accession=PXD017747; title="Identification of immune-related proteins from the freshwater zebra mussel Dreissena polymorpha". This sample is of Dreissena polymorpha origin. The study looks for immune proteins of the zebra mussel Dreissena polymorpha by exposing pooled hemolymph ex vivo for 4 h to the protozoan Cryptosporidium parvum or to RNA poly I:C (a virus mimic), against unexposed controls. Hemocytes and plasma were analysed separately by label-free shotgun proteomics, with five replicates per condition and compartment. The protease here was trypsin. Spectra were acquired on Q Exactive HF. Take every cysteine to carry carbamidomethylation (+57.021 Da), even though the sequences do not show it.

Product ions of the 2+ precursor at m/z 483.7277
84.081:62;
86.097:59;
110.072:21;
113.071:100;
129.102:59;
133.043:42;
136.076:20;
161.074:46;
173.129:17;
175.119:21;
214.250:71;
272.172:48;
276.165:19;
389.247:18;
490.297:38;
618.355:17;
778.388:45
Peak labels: y(1) 175.12, y(2) 276.17, y(3) 389.25, y(4) 490.30, y(5) 618.36, y(6) 778.39, a(2) 161.07, imm L/I 86.10, imm C(cam) 133.04
Leading candidate: GMCQTLTR
Chance of being right: 0.99
Competing matches: none found
Mods: only the fixed ones
Molecular formula: C37H67N13O13S2
Calculated monoisotopic mass: 965.4423 Da
Share of listed intensity explained: 44%
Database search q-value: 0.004
Neutral mass: 965.441 Da
Residues the ladder does not order: G1-M2